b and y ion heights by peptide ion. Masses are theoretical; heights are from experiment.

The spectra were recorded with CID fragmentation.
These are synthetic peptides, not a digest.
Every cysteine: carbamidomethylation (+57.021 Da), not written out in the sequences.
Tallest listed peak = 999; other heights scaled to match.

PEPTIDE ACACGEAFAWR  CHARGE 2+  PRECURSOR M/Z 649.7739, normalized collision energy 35
* <232.08, 180> b2
* <303.11, 160> b3
* <361.20, 370> y2
* <418.71, 30> y7^2
* <432.24, 539> y3
* <463.14, 150> b4
* <498.72, 20> y8^2
* <520.16, 50> b5
* <534.24, 100> y9^2
* <579.30, 460> y4
* <614.26, 160> y10^2
* <720.24, 210> b7
* <779.38, 140> y6
* <836.40, 689> y7
* <867.31, 340> b8
* <938.35, 270> b9
* <996.44, 679> y8
* <1067.47, 999> y9
* <1124.43, 250> b10

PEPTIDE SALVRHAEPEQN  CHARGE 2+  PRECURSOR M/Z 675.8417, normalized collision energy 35
* <261.12, 40> y2
* <272.16, 20> b3
* <390.16, 10> y3
* <432.74, 10> b8^2
* <481.26, 10> b9^2
* <487.21, 509> y4
* <527.33, 80> b5
* <540.27, 30> y9^2
* <545.79, 70> b10^2
* <596.81, 50> y10^2
* <609.81, 470> b11^2
* <616.26, 50> y5
* <632.33, 20> y11^2
* <664.39, 50> b6
* <735.43, 190> b7
* <824.35, 60> y7
* <864.47, 999> b8
* <961.52, 10> b9
* <980.45, 60> y8
* <1079.52, 20> y9
* <1090.56, 70> b10

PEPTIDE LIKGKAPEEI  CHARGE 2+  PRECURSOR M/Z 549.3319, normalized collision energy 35
* <227.18, 90> b2
* <355.27, 20> b3
* <412.29, 20> b4
* <419.26, 40> b8^2
* <436.25, 999> y8^2
* <483.78, 300> b9^2
* <487.24, 110> y4
* <492.79, 190> y9^2
* <540.39, 240> b5
* <558.28, 50> y5
* <611.42, 80> b6
* <686.37, 20> y6
* <743.39, 410> y7
* <837.52, 50> b8
* <871.49, 390> y8
* <966.56, 20> b9

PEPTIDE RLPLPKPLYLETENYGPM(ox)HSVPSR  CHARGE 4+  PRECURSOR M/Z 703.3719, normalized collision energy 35
* <228.13, 48> y6^3
* <240.67, 48> b4^2
* <262.15, 48> y2
* <268.18, 24> b7^3
* <270.19, 95> b2
* <277.14, 48> y7^3
* <289.19, 48> b5^2
* <328.50, 24> y9^3
* <341.69, 95> y6^2
* <353.24, 71> b6^2
* <359.20, 404> y3
* <360.23, 119> b9^3
* <367.25, 71> b3
* <382.85, 48> y10^3
* <397.93, 24> b10^3
* <401.77, 166> b7^2
* <415.20, 48> y7^2
* <420.86, 48> y11^3
* <440.94, 24> b11^3
* <458.27, 262> y4
* <463.73, 190> y8^2
* <474.62, 71> b12^3
* <480.33, 975> b4
* <492.24, 214> y9^2
* <497.56, 24> y13^3
* <517.64, 48> b13^3
* <539.84, 285> b9^2
* <545.30, 333> y5
* <555.65, 119> b14^3
* <573.77, 285> y10^2
* <577.38, 95> b5
* <578.27, 166> y15^3
* <596.38, 285> b10^2
* <610.00, 190> b15^3
* <629.01, 262> b16^3
* <630.79, 238> y11^2
* <632.62, 190> y16^3
* <660.91, 428> b11^2
* <670.32, 285> y17^3
* <682.36, 785> y6
* <695.31, 404> y12^2
* <711.43, 48> b12^2
* <745.37, 95> y19^3
* <745.84, 523> y13^2
* <756.06, 214> b19^3
* <775.95, 166> b13^2
* <777.72, 119> y20^3
* <785.07, 238> b20^3
* <802.53, 238> b7
* <810.36, 642> y14^2
* <815.41, 190> y21^3
* <818.09, 143> b21^3
* <829.40, 262> y7
* <832.97, 452> b14^2
* <847.77, 190> y22^3
* <850.45, 143> b22^3
* <866.90, 571> y15^2
* <879.46, 119> b23^3
* <885.46, 428> y23^3
* <914.50, 190> b15^2
* <915.61, 214> b8
* <926.45, 262> y8
* <943.01, 214> b16^2
* <948.43, 999> y16^2
* <983.47, 190> y9
* <991.54, 119> b17^2
* <1004.98, 95> y17^2
* <1053.50, 476> y18^2
* <1065.06, 71> b18^2
* <1078.68, 48> b9
* <1133.59, 24> b19^2
* <1146.54, 71> y10
* <1166.08, 24> y20^2
* <1260.58, 48> y11

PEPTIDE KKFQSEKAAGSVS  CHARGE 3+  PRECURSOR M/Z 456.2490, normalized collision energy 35
* <205.12, 11> y2
* <438.75, 45> b7^2
* <509.79, 23> b9^2
* <538.30, 23> b10^2
* <581.81, 227> b11^2
* <619.36, 23> b5
* <631.35, 999> b12^2

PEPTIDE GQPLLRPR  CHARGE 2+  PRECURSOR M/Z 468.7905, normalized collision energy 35
* <175.12, 20> y1
* <186.09, 70> b2
* <272.17, 70> y2
* <376.25, 999> y6^2
* <396.22, 20> b4
* <428.27, 40> y3
* <440.28, 40> y7^2
* <541.36, 50> y4
* <654.44, 30> y5
* <665.41, 50> b6
* <751.49, 240> y6
* <762.46, 20> b7